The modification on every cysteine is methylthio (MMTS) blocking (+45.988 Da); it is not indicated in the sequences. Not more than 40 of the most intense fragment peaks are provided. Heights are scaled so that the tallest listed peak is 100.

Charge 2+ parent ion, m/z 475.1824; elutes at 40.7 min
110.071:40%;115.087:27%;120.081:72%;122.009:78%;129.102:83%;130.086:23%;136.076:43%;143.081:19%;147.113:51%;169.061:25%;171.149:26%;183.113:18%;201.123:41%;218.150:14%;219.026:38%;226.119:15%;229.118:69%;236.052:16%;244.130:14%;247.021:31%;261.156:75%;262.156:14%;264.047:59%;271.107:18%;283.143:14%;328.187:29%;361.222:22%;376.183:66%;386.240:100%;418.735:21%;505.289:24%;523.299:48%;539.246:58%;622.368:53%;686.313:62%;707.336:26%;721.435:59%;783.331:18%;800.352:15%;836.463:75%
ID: CNFYDNK
Assignment confidence: firm
Molecular formula: C40H56N10O13S2; Calculated monoisotopic mass: 948.3470 Da; Precursor mass error: +3.4 ppm; Matched intensity: 48%; Bonds covered: 6 of 6; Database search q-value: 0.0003; Neutral mass: 948.350 Da
What each peak is: y1 147.113, y2 261.156, y3 376.183, y4 539.246, y5 686.313, y6 800.352, b2 264.047, y1-H2O 129.102, y1-NH3 130.086, y2-NH3 244.130, y6-NH3 783.331, b2-NH3 247.021, a1 122.009, a2 236.052, imm F 120.081, imm Y 136.076

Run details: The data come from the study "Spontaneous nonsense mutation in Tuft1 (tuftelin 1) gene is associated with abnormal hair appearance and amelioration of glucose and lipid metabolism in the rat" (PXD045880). The sample was sourced from Rattus norvegicus. The sample: strain: BXH6 recombinant inbred; material: liver; genotype: Tuft1 nonsense mutant. Proteolysis: trypsin. Fragmentation was carried out by HCD, with Orbitrap Exploris 480 as the instrument.